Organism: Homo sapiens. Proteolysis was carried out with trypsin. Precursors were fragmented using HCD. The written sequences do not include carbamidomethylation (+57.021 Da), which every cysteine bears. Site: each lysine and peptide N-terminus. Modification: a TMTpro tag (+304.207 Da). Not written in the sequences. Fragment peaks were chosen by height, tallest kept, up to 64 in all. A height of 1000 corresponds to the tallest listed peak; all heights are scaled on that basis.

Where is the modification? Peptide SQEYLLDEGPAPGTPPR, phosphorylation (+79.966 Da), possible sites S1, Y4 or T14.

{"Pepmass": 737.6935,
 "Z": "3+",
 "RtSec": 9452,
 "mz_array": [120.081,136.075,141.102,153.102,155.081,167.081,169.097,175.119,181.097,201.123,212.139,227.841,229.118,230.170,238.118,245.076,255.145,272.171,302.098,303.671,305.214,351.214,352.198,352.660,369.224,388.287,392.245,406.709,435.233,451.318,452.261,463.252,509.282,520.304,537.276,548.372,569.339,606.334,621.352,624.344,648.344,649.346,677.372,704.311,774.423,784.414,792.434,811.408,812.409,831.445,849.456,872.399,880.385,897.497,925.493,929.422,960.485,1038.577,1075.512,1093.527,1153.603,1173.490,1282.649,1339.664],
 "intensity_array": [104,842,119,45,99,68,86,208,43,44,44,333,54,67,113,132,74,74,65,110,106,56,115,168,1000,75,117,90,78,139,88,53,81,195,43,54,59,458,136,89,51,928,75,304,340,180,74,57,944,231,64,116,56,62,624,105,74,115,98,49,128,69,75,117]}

The ions y6 at 704.311, b4 at 812.409 and b5 at 925.493 fit T14 and not Y4. On the basis of b3 at 649.346, b4 at 812.409 and b5 at 925.493, the site that fits is T14, not S1. Position of the modification: T14. Written out: SQEYLLDEGPAPGT(+79.97)PPR.

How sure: near certain
Marked peaks:
175.119 → y1 +R
272.171 → y2 +P
369.224 → y3 +P
704.311 → y6 +PGT(+79.97)
352.660 → y6(2+)
872.399 → y8 +PA
929.422 → y9 +G
1173.490 → y11 +DE
392.245 → b1 +S
520.304 → b2 +Q
649.346 → b3 +E
812.409 → b4 +Y
925.493 → b5 +L
1038.577 → b6 +L
1153.603 → b7 +D
1282.649 → b8 +E
1339.664 → b9 +G
255.145 → y2-NH3
351.214 → y3-H2O
352.198 → y3-NH3
452.261 → y4-H3PO4
509.282 → y5-H3PO4
606.334 → y6-H3PO4
303.671 → y6-H3PO4(2+)
677.372 → y7-H3PO4
774.423 → y8-H3PO4
831.445 → y9-H3PO4
960.485 → y10-H3PO4
1075.512 → y11-H3PO4
621.352 → a3
784.414 → a4
897.497 → a5
141.102 → int(PA-CO)
155.081 → int(GP)
169.097 → int(PA)
201.123 → int(LD-CO)
229.118 → int(LD)
245.076 → int(DE)
302.098 → int(DEG)
136.075 → Imm-Y
305.214 → tag ion